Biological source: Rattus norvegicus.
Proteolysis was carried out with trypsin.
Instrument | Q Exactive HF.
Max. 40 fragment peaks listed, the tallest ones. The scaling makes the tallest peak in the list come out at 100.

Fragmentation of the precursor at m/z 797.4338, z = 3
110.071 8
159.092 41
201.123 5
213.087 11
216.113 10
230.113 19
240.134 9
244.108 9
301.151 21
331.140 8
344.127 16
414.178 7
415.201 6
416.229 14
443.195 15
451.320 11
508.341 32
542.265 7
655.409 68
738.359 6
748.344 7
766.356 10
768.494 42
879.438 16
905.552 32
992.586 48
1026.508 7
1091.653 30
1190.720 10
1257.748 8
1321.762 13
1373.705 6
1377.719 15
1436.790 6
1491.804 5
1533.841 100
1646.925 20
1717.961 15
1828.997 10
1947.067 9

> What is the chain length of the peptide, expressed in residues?
19 residues in total.

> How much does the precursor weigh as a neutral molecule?
2389.280 Da, where the mass equals 3 times (m/z − 1.00728).

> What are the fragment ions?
[(110.071, "imm(H)"), (159.092, "imm(W)"), (201.123, "b2"), (213.087, "internal PD"), (216.113, "internal GW-CO"), (230.113, "internal TQ"), (240.134, "b3-H2O"), (244.108, "internal GW"), (301.151, "internal TQA"), (331.140, "internal SGW"), (344.127, "internal PDM"), (443.195, "internal PDMV"), (451.320, "y1"), (508.341, "y2"), (542.265, "internal PDMVV"), (655.409, "y3"), (768.494, "y4"), (905.552, "y5"), (992.586, "y6"), (1091.653, "y7"), (1190.720, "y8"), (1321.762, "y9"), (1436.790, "y10"), (1533.841, "y11"), (1646.925, "y12"), (1717.961, "y13"), (1828.997, "y14-NH3"), (1947.067, "y15")]

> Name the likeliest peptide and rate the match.
1. ISGWTQALPDMVVSHLFGK(tmtpro) 99%

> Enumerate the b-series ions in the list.
b2.

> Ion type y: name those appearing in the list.
y1, y2, y3, y4, y5, y6, y7, y8, y9, y10, y11, y12, y13 and y15.

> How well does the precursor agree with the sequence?
Theoretical m/z 797.4336; mass error +0.3 ppm.